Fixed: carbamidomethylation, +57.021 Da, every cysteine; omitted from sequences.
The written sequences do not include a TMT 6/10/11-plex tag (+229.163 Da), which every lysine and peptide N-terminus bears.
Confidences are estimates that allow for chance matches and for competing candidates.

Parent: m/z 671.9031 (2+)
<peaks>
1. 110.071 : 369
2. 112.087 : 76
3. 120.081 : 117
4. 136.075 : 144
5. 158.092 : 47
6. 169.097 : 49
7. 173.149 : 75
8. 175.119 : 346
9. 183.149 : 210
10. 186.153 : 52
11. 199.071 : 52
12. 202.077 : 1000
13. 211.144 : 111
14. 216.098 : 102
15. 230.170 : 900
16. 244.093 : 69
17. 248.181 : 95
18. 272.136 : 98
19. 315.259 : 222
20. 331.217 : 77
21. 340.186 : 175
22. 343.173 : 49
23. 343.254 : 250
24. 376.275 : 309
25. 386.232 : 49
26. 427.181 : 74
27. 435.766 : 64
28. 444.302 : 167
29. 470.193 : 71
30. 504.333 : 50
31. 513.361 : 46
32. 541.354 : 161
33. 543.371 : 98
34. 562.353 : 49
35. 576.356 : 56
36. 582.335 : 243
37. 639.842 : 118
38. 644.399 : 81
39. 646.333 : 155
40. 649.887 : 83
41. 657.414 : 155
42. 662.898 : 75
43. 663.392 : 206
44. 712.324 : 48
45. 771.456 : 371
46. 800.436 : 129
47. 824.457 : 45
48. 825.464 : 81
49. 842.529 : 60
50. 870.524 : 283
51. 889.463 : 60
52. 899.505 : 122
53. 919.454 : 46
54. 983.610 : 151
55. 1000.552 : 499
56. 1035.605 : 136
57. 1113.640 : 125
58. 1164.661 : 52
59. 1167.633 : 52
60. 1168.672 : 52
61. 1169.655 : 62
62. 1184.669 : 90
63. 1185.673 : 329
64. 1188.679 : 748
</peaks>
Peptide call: ITVNNVIANR
Confidence: 0.99
Formula: C55[13C]4H104N17[15N]O17 | Error: -1.1 ppm | Matched intensity: 41% | Cleavages seen: 8 of 9 | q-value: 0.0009 | Precursor neutral mass: 1341.792 Da | Cleavage: one end was not made by the enzyme
Annotation: Imm-R-NH3 (112.087); y_1-NH3+ (158.092); y_1+ (175.119); intact tag (230.170); y_2-NH3+ (272.136); a_1+ (315.259); y_3-NH3+ (343.173); b_1+ (343.254); b_2+ (444.302); b_3+ (543.371); b_4+ (657.414); precursor-H2O++ (662.898); precursor-NH3++ (663.392); b_5+ (771.456); y_7+ (800.436); a_6+ (842.529); b_6+ (870.524); y_8+ (899.505); b_7+ (983.610); y_9+ (1000.552)

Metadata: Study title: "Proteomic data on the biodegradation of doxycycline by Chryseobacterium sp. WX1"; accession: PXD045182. The sample was taken from Chryseobacterium sp. P567. Conditions of this sample: strain: WX1; material: cells; time: 24 h; medium: doxycycline degradation medium. Peptides were produced with trypsin as the protease. The peptide ions were fragmented by HCD; the mass spectrometer was Orbitrap Exploris 480.